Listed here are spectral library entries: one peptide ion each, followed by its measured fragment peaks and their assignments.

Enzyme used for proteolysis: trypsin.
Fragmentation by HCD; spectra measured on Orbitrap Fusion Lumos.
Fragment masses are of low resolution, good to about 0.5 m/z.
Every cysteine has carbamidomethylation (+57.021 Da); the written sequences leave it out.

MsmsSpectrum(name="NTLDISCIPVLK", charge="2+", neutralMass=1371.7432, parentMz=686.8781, mzs=[171.08,185.23,187.08,188.05,197.19,198.15,199.11,201.13,213.14,216.12,229.11,260.16,283.19,284.24,310.23,311.19,312.19,328.21,329.19,330.15,342.22,343.19,360.17,361.13,371.17,397.26,426.21,427.17,428.27,441.28,444.26,456.31,457.31,458.25,460.28,475.19,498.29,529.29,540.30,557.31,569.40,571.39,572.31,589.36,642.22,655.53,660.41,669.42,670.38,705.43,729.47,816.47,817.47,875.58,876.61,929.62,930.60,1044.61,1045.62,1046.56,1157.68,1158.73,1160.70,1161.66], intensities=[9.8,11.9,9.2,27.2,8.2,11.0,6.6,7.1,5.5,33.3,11.5,19.9,8.7,6.9,10.7,16.6,11.3,15.1,9.0,9.2,6.0,9.9,7.0,9.4,5.3,5.0,11.2,15.6,10.5,5.8,29.6,100.0,23.0,14.8,6.5,8.4,14.2,6.1,9.2,12.6,8.4,6.0,9.8,9.3,5.1,6.4,24.2,6.5,16.7,6.1,17.8,68.6,30.4,13.4,6.9,34.1,12.2,73.0,37.9,5.5,34.5,21.4,12.7,5.2], assignment=["","","","a2","","b2-H2O","","","","b2","","y2","","","","b3-H2O","","","b3","","y3-NH3","","","","","","b4-H2O","b4-NH3","","","b4","y4","y4 M+1","","","","","a5","b5-NH3","b5","y5","","","","","","","","","","y6","y7","y7 M+1","","","y8","y8 M+1","y9","y9 M+1","","y10","y10 M+1","",""])
Estimated confidence: very strong

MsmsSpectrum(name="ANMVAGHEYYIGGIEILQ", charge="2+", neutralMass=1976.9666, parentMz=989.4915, mzs=[171.10,186.13,215.24,228.21,243.21,260.16,300.16,317.21,329.23,356.37,357.24,442.34,470.36,487.31,554.77,555.47,569.01,583.44,611.59,625.61,653.63,654.42,668.57,673.68,681.46,682.56,721.44,724.79,739.22,782.47,794.65,803.67,810.47,811.45,834.47,945.52,973.53,974.54,1108.61,1109.59,1119.57,1120.48,1136.62,1137.57,1178.66,1190.63,1221.64,1232.63,1249.68,1250.64,1251.60,1289.72,1306.69,1307.68,1363.70,1364.67,1448.74,1476.75,1477.76,1605.84,1606.82,1690.89,1718.84,1719.88], intensities=[4.8,5.9,5.7,11.3,20.4,52.3,5.6,9.3,5.5,6.9,20.0,7.7,17.1,5.0,4.7,6.3,9.0,9.3,5.6,13.8,14.2,6.4,10.5,7.8,18.1,36.6,6.8,6.6,7.2,5.0,5.8,6.2,33.6,8.3,7.3,6.7,43.6,19.0,13.1,7.1,9.8,5.6,78.6,37.2,5.7,9.1,7.7,6.4,80.6,48.5,5.7,4.9,23.4,12.7,100.0,56.5,7.2,24.3,15.3,60.5,43.9,5.0,17.3,15.4], assignment=["","b2","","","y2-NH3","y2","b3-NH3","b3","","y3-NH3","","","b5-NH3","b5","","","b10++","","","b11++","","","","","b7","b13++","","","","a8","","b15++","b8","b8 M+1","","","b9","b9 M+1","a10","","b10-NH3","b10-NH3 M+1","b10","b10 M+1","","","a11","b11-NH3","b11","b11 M+1","","b12-NH3","b12","b12 M+1","b13","b13 M+1","a14","b14","b14 M+1","b15","b15 M+1","a16","b16","b16 M+1"])
Estimated confidence: very strong